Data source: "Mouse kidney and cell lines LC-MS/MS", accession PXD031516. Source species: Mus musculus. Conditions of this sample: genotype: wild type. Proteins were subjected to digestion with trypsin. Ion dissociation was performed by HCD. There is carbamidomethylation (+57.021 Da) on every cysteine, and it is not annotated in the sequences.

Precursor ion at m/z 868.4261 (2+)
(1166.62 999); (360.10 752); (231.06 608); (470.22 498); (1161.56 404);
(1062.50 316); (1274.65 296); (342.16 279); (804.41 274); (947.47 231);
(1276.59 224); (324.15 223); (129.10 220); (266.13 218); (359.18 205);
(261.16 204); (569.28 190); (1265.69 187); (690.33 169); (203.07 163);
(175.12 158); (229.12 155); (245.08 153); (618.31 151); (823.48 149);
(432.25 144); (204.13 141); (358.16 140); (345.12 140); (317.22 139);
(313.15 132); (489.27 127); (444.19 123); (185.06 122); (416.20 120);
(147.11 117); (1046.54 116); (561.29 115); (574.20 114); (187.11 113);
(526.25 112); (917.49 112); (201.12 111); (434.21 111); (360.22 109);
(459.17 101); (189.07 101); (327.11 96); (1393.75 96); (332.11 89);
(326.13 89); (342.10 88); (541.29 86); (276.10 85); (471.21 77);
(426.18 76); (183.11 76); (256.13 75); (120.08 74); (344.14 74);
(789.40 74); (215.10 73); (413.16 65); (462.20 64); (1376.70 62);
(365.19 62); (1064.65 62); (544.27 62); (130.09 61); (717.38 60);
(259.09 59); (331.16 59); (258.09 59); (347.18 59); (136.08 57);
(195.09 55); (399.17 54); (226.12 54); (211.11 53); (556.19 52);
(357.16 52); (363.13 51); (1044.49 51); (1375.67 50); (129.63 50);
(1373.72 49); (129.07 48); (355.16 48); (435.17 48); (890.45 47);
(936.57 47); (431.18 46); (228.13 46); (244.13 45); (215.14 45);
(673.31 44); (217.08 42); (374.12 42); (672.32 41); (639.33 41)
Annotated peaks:
147.11 y1 +K
261.16 y2 +N
360.22 y3 +V
489.27 y4 +E
618.31 y5 +E
717.38 y6 +V
804.41 y7 +S
917.49 y8 +I
1046.54 y9 +E
1161.56 y10 +D
1274.65 y11 +I
1373.72 y12 +V
189.07 b2 +MG
276.10 b3 +S
363.13 b4 +S
462.20 b5 +V
129.10 y1-H2O
130.09 y1-NH3
244.13 y2-NH3
258.09 b3-H2O
345.12 b4-H2O
444.19 b5-H2O
434.21 a5
331.16 GSSV internal
358.16 IDE internal
Proposed sequence: MGSSVIDEISVEEVNK
ID confidence: 0.99
Error: +1.8 ppm | Explained intensity: 25% | Bond coverage: 14 of 15 | Source protein: Structural maintenance of chromosomes protein 4 (Smc4, Q8CG47) | Position in protein: 761-776 | Protein's organism: Mus musculus | Order not fixed by the main ion series: M1-G2
Apparently also in the isolation window: GFHQVPFASTVFIER (2+, m/z 867.95): y1 175.12, b3 342.16, b4 470.22, b5 569.28, y10 1166.62, y11 1265.69, y12 1393.75